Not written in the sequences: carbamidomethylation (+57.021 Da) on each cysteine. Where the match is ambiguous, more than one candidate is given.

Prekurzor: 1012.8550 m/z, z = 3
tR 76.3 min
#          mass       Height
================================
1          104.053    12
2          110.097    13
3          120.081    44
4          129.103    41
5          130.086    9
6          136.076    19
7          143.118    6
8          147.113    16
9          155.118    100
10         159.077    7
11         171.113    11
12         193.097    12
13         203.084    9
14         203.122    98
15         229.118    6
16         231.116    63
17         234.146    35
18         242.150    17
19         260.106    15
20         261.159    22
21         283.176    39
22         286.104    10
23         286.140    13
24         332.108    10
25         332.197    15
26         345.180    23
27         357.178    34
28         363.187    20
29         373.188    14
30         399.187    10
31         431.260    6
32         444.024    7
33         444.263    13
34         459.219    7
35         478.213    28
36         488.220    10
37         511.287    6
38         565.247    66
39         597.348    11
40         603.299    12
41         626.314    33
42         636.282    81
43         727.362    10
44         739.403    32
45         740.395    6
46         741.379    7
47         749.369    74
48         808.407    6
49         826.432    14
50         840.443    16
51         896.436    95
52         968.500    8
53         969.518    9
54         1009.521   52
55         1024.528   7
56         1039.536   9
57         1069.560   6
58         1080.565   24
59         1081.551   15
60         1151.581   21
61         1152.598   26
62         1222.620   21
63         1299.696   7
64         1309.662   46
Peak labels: 203.122 (a2) | 896.436 (y8) | 636.282 (y6) | 749.369 (y7) | 565.247 (y5) | 231.116 (b2) | 1009.521 (y9) | 1309.662 (y13) | 120.081 (F immonium) | 129.103 (y1-H2O) | 283.176 (int. PGK) | 234.146 (y2) | 357.178 (int. AGLD) | 626.314 (int. PGKVED) | 478.213 (y4) | 1080.565 (y10) | 345.180 (y3-H2O) | 261.159 (int. LF) | 1222.620 (y12) | 1151.581 (y11) | 363.187 (y3) | 242.150 (int. AGL) | 147.113 (y1) | 260.106 (int. MAG) | 332.197 (int. ALF) | 373.188 (int. MAGL) | 286.140 (int. GLD) | 603.299 (y12-NH3++) | 104.053 (M immonium) | 171.113 (int. GL) | 332.108 (int. SDE) | 130.086 (y1-NH3) | 203.084 (int. MA) | 741.379 (b15-H2O++) | 159.077 (int. SA) | 1024.528 (y20++) | 511.287 (int. PGKVE) | 143.118 (int. GL-CO) | 229.118 (int. LD)
Proposed sequence: VMAGLDSTITPGKVEDISAAALFLASDESK, probability 0.99
Formula: C132H218N32O47S; Monoisotopic mass: 3035.5373 Da; Mass error: +1.9 ppm; Explained intensity: 75%; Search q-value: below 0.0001; From protein: Oxidoreductase, short chain dehydrogenase/reductase family protein (FUT82_04375, A0A0B7GW07); Precursor neutral mass: 3035.543 Da

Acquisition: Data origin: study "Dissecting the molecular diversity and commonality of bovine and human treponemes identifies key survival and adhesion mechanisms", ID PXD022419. Sample details: material: cell pellet. Protease for the digest: trypsin. Spectra from Q Exactive.